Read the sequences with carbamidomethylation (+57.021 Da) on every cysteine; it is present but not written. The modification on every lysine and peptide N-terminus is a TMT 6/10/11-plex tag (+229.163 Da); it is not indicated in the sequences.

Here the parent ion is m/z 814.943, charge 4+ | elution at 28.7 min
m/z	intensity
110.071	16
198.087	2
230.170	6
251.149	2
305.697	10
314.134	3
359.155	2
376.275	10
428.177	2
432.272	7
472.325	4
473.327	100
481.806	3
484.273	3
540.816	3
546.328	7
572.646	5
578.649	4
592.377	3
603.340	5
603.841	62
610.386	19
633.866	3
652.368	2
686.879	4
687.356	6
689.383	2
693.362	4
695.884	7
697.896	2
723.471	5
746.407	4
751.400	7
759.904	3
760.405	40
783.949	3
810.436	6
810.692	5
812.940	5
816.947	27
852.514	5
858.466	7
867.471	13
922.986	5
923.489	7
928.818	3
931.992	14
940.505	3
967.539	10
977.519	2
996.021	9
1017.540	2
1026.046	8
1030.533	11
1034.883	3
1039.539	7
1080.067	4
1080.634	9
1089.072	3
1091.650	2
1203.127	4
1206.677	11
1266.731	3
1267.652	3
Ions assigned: 110.07: imm H; 230.17: tag ion; 251.15: internal LH; 305.70: y3^2; 314.13: internal PSE; 359.16: internal TEQ; 376.28: y1; 432.27: b3^2; 473.33: y2; 481.81: b4^2; 484.27: y6^2; 540.82: y7^2; 546.33: b5^2; 592.38: y3-18; 603.84: b6^2; 610.39: y3; 633.87: y9^2; 652.37: b7^2; 686.88: b8-18^2; 689.38: y10-17^2; 695.88: b8^2; 697.90: y10^2; 723.47: y4; 751.40: b9-18^2; 760.41: b9^2; 810.44: prec-18^4; 810.69: prec-17^4; 812.94: y12^2; 816.95: b10^2; 852.51: y5; 858.47: b11-18^2; 867.47: b11^2; 922.99: b12-18^2; 923.49: b12-18^2+i; 928.82: b20^3; 931.99: b12^2; 967.54: y6; 977.52: y15^2; 996.02: b13^2; 1017.54: y16-17^2; 1026.05: y16^2; 1030.53: b14-18^2; 1039.54: b14^2; 1080.07: b15-18^2; 1080.63: y7; 1089.07: b15^2; 1091.65: b5; 1203.13: b17^2; 1206.68: b6; 1266.73: y9; 1267.65: b18^2
Assignment: KFEVEDPSEITEQSVLDELHPK
Conf.: 99%
Chemical formula: C137[13C]12H237N30[15N]3O47 | Source protein: Twinfilin (CTHT_0021560, G0S3K3) | Observed mass: 3255.743 Da

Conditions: organism=Thermochaetoides thermophila. The sample: strain: CGMCC 3.17990; material: mycelium; medium: CCM medium; time: 3 days growth; temperature: 30, 50 and 55 °C mixed in one TMT set; fraction: 9. Proteins were proteolysed with trypsin. MS/MS on Q Exactive Plus, fragmentation by HCD.